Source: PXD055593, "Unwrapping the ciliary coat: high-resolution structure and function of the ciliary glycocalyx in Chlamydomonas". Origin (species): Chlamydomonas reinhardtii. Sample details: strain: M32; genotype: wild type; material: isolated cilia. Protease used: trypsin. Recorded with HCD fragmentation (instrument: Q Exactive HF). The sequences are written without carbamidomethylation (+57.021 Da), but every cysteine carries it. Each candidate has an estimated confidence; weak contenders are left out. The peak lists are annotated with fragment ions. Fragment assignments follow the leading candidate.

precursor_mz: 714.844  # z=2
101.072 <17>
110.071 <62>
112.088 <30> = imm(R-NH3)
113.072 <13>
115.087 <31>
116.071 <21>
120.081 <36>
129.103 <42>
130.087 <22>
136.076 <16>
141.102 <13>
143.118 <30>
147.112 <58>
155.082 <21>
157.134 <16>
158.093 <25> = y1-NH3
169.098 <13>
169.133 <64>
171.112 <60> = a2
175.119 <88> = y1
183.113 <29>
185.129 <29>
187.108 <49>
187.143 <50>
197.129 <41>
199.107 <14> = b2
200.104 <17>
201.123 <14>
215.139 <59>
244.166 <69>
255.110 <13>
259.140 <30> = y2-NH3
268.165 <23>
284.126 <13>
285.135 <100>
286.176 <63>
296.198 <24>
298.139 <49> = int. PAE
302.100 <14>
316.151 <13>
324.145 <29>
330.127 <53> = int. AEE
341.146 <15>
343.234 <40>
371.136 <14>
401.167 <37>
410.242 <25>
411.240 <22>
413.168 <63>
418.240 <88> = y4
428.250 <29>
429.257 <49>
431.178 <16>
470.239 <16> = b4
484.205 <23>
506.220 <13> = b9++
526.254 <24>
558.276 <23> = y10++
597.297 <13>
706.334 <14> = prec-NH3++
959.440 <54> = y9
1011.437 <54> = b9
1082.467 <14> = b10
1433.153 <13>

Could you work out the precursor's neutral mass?
1427.673 Da = 2 × (m/z − 1.00728).

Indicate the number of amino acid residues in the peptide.
The peptide has 13 residues.

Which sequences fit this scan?
PTDRPAEEDAATR, 0.99